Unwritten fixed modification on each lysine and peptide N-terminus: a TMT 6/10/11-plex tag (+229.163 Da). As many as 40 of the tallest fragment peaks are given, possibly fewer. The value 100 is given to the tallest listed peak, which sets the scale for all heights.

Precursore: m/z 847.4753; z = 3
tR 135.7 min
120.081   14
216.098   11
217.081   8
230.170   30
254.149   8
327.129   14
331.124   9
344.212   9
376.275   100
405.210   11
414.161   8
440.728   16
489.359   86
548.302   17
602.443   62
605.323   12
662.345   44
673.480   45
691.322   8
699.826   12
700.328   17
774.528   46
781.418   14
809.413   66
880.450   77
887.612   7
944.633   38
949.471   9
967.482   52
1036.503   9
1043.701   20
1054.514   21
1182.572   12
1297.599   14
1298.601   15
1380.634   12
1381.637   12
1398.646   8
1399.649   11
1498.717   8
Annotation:
m/z 376.275: y1
m/z 489.359: y2
m/z 602.443: y3
m/z 673.480: y4
m/z 774.528: y5
m/z 887.612: y6
m/z 944.633: y7
m/z 1043.701: y8
m/z 344.212: b1
m/z 548.302: b3
m/z 605.323: b4
m/z 662.345: b5
m/z 809.413: b6
m/z 880.450: b7
m/z 967.482: b8
m/z 1054.514: b9
m/z 1182.572: b10
m/z 1297.599: b11
m/z 1398.646: b12
m/z 949.471: b8-H2O
m/z 1036.503: b9-H2O
m/z 1380.634: b12-H2O
m/z 781.418: a6
m/z 216.098: SQ internal
m/z 217.081: DT internal
m/z 331.124: SQD internal
m/z 120.081: immonium F
m/z 230.170: intact tag
m/z 1298.601: b11+i
m/z 1381.637: b12-H2O+i
m/z 1399.649: b12+i
Likeliest peptide: NGFGGFASSQDTVVGLTALIK
Confidence: 99%
Mods: only the fixed ones
Formula: C109[13C]8H188N26[15N]2O34
Theoretical neutral mass: 2539.4052 Da
Precursor error: -0.4 ppm
Explained intensity: 90%
Bond coverage: 19 of 20
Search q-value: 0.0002
Observed mass: 2539.404 Da

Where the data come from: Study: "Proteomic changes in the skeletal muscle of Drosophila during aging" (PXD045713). The sample was obtained from Drosophila melanogaster. Sample conditions: run type: fraction series; strain: w1118; material: thorax (skeletal muscle), male; mixed conditions: age 1 week and 8 weeks; fraction: 8. Cleaved with trypsin. The measurements used Orbitrap Fusion as the mass spectrometer and HCD for fragmentation.